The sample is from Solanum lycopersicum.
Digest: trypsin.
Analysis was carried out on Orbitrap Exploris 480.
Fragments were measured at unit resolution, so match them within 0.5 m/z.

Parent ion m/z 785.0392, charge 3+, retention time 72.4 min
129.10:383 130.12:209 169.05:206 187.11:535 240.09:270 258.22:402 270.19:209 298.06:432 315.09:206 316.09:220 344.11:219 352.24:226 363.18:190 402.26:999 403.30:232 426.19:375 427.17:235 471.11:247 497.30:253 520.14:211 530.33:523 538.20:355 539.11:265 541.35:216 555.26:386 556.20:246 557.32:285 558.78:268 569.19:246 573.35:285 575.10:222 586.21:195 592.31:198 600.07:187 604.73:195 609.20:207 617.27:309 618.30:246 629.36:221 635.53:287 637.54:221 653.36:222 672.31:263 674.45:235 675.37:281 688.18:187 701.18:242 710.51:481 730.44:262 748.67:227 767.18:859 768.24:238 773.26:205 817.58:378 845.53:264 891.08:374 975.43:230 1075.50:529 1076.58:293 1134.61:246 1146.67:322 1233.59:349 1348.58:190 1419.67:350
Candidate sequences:
1) EGEQEFTIADSATEDTVKPASK [firm]
Chemical formula: C99H157N25O41
Calculated monoisotopic mass: 2352.0969 Da
Matched intensity: 55%
Bond coverage: 16 of 21
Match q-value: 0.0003
Protein: Patellin-3 (A0A3Q7IXE6)
Measured neutral mass: 2352.096 Da
Residues whose order the peaks leave open: E1-G2, T13-E14, P19-K22
Annotated peaks:
mz,ion
129.10,y1-H2O
169.05,b2-H2O
187.11,b2
298.06,b3-H2O
316.09,b3
402.26,y4
403.30,y4+i
426.19,b4-H2O
530.33,y5
538.20,y10^2
555.26,b5-H2O
573.35,b5
604.73,b11^2
617.27,y12^2
629.36,y6
637.54,y18^3
710.51,y14^2
730.44,y7
767.18,y15^2
817.58,y16^2
845.53,y8
891.08,y17^2
1075.50,y10
1076.58,y10+i
1146.67,y11
1233.59,y12
1348.58,y13
1419.67,y14